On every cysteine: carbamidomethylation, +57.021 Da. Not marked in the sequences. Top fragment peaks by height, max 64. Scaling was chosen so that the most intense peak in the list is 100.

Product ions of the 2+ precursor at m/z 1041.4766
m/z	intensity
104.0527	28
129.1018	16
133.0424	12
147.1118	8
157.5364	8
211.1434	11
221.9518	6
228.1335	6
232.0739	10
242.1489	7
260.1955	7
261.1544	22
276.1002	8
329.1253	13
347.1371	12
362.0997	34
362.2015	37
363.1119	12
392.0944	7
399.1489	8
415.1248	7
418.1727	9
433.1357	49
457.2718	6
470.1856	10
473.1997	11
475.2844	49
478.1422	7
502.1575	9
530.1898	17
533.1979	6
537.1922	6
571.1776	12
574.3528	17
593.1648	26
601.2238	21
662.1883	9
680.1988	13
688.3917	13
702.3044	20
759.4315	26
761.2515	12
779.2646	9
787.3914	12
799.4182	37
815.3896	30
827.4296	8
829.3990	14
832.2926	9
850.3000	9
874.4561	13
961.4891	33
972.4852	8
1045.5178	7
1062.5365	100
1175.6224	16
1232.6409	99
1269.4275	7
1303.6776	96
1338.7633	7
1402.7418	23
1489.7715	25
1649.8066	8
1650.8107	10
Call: DDMACSVAGITSDANVLTNK
Est. probability: 0.99
Elemental formula: C83H140N24O34S2 | Monoisotopic mass: 2080.9405 Da | Mass error: -0.9 ppm | Explained intensity: 76% | Cleavages seen: 17 of 19 | Protein match: Proteasome subunit alpha type (LOC116295882, A0A6P8HWG9) | Residues: 70-89 | Neutral mass: 2080.939 Da | Cleavage: one end was not made by the enzyme
Fragment assignments: 104.0527 [M immonium], 129.1018 [y1-H2O], 133.0424 [C(cam) immonium], 147.1118 [y1], 228.1335 [VAG internal], 232.0739 [AC internal], 242.1489 [AGI internal], 261.1544 [y2], 329.1253 [CSV-H2O internal], 347.1371 [CSV internal], 362.0997 [b3], 362.2015 [y3], 363.1119 [MAC internal], 415.1248 [b4-H2O], 418.1727 [ACSV internal], 433.1357 [b4], 457.2718 [y4-H2O], 475.2844 [y4], 478.1422 [DMAC internal], 574.3528 [y5], 593.1648 [b5], 662.1883 [b6-H2O], 680.1988 [b6], 688.3917 [y6], 759.4315 [y7], 761.2515 [b7-H2O], 779.2646 [b7], 832.2926 [b8-H2O], 850.3000 [b8], 874.4561 [y8], 961.4891 [y9], 1045.5178 [y10-NH3], 1062.5365 [y10], 1175.6224 [y11], 1232.6409 [y12], 1303.6776 [y13], 1402.7418 [y14], 1489.7715 [y15], 1649.8066 [y16], 1650.8107 [y16 isotope]

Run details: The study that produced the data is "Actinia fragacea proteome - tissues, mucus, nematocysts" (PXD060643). Source organism: Actinia fragacea. The sample: extract: SDT buffer protein extract, trypsin digest. Cleavage enzyme: trypsin. Instrument | Q Exactive HF.